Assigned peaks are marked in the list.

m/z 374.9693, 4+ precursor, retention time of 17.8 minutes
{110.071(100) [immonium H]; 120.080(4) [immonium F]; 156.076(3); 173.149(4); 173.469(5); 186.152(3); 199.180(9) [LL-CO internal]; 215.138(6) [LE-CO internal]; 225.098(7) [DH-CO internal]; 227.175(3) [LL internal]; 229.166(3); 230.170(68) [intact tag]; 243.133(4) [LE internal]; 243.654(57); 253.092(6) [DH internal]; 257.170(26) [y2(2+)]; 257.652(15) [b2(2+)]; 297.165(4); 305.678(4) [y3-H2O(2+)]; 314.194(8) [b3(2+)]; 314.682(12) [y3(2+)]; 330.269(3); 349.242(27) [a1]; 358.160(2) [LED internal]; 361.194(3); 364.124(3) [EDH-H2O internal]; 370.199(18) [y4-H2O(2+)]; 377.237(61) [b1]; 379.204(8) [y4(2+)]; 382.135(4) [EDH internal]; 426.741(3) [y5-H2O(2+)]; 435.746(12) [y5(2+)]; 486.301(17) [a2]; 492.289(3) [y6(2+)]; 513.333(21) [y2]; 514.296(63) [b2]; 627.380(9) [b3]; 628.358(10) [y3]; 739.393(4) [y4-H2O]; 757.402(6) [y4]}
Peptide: (+229.16)-FHLLEDHK(+229.16)
How sure: 0.99
Calculated mass: 1495.8553 Da; Cleavages seen: 6 of 7; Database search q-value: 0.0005; Source protein: P-type Na(+) transporter (CTHT_0030720, G0S451); Location: 1078-1085; Taxon: Chaetomium thermophilum; Stretches of unproven order: H7-K8

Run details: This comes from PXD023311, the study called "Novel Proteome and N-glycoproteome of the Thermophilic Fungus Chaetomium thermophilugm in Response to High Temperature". The sample is from Thermochaetoides thermophila. Recorded for this sample: strain: CGMCC 3.17990; material: mycelium; medium: CCM medium; time: 3 days growth; temperature: 30, 50 and 55 °C mixed in one TMT set; fraction: 5. The digest was prepared with trypsin. The peptide ions were fragmented by HCD; the mass spectrometer was Q Exactive Plus.